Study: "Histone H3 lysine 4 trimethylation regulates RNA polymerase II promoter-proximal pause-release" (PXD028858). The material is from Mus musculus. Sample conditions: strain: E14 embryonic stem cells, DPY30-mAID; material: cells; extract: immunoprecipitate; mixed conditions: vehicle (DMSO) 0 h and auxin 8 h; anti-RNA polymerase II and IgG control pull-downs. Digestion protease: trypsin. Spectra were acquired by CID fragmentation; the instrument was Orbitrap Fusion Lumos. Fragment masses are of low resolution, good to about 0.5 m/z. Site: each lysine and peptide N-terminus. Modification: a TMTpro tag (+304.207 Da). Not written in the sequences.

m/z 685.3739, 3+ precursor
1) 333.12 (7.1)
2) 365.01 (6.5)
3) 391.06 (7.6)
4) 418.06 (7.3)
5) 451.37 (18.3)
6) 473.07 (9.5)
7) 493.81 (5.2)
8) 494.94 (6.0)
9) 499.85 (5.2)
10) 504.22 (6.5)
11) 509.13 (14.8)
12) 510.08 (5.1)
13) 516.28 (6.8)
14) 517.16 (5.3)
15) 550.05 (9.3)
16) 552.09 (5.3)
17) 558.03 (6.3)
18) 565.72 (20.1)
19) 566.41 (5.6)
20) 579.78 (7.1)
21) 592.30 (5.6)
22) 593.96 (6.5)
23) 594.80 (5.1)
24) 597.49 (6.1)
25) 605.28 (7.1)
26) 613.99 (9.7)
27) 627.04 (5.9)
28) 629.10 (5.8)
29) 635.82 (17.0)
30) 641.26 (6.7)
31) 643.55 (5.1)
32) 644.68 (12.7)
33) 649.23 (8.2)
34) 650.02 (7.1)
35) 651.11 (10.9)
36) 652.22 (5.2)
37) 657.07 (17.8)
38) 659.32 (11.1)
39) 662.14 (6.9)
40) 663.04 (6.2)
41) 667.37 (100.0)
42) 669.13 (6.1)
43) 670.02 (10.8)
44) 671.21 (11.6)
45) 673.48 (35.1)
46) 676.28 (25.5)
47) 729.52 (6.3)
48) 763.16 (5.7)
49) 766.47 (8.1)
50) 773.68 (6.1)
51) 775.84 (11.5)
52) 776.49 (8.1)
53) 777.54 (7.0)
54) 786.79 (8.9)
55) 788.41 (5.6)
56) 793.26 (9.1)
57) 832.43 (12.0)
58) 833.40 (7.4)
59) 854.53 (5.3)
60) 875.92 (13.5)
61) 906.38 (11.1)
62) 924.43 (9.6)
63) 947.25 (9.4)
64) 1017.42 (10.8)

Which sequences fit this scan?
LLQNEDLGTVYLSER (0.99)

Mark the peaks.
y(5) (667.37); b(7)(2+) (565.72); b(9)-H2O(2+) (635.82); b(13)(2+) (875.92); b(9)(2+) (644.68); b(12)(2+) (832.43); b(11)(2+) (775.84); b(3) (659.32); b(6) (1017.42); y(8) (924.43); y(5)-H2O (649.23); y(6) (766.47); y(3) (391.06); y(4) (504.22)

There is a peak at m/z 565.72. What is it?
Peak m/z 565.72 -> b(7)(2+): the first 7 residues (LLQNEDL), charge 2+.